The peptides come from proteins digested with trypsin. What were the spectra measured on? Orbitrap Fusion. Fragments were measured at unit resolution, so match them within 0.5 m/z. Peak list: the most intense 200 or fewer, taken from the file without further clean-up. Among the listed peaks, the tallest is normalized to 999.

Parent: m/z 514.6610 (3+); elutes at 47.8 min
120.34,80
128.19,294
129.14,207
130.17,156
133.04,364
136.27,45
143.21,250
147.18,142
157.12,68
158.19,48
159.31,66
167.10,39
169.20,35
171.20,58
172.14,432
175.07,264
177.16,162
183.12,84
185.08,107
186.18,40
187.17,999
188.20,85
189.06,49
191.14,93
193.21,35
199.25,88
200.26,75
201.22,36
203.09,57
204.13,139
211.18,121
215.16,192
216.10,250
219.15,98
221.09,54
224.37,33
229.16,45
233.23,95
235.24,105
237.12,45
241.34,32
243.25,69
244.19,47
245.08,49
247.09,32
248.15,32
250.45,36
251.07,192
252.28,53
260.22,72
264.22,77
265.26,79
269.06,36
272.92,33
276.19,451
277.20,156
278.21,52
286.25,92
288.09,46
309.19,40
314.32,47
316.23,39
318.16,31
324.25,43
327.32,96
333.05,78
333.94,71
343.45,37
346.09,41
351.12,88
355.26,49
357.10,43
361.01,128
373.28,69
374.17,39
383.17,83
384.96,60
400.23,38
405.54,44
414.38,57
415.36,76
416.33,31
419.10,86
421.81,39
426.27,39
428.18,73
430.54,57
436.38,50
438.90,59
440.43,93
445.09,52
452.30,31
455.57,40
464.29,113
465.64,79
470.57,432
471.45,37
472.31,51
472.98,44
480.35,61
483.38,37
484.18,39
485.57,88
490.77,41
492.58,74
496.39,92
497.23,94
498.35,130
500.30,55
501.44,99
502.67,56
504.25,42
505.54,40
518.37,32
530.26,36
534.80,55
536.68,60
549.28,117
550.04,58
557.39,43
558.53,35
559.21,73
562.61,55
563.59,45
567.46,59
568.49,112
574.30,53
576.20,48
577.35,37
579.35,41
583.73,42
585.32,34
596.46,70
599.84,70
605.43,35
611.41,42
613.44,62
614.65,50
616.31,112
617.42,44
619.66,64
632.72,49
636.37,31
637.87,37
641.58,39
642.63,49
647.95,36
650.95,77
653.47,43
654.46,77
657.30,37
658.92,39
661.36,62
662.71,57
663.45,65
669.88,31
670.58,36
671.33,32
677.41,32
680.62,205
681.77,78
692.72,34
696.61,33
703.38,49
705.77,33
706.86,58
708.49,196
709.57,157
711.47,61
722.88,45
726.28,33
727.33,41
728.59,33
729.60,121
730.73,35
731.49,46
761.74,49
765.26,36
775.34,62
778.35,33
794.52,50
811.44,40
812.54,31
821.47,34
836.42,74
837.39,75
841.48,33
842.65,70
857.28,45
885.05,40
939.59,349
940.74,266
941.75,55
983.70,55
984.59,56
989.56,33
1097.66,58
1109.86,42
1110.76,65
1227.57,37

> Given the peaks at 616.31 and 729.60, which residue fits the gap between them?
The gap is 113.29, which matches leucine or isoleucine (L/I), residue mass 113.08.

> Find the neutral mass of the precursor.
The expression (m/z − 1.00728) × 3 evaluates to 1540.961 Da.

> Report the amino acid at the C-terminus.
K = lysine.

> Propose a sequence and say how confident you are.
TLAFGIPIIDKIIK
Confidence: 99%

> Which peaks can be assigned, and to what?
a2 = 187.17 | y8 2+ = 470.57 | y8 = 939.59 | y8 iso1 = 940.74 | b2 = 215.16 | y1 = 147.18 | y6 = 729.60 | b9 2+ = 464.29 | y5 = 616.31 | y4 = 501.44 | b3 = 286.25 | b7 2+ = 351.12 | F immonium = 120.34 | y2 = 260.22 | y7 = 842.65 | y3 = 373.28 | y5 iso1 = 617.42 | y10 = 1109.86 | y6 iso1 = 730.73

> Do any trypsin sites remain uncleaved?
1 skipped, after K11.

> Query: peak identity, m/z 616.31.
The peak at m/z 616.31 is assigned to y5, which represents the last 5 residues (DKIIK), charge 1+.

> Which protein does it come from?
DEAD-box ATP-dependent RNA helicase 53, mitochondrial (RH53, Q9LUW5), residues 155 to 168; the same sequence is also encoded elsewhere (other genes: 6).

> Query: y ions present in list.
y1, y2, y3, y4, y5, y6, y7, y8 and y10.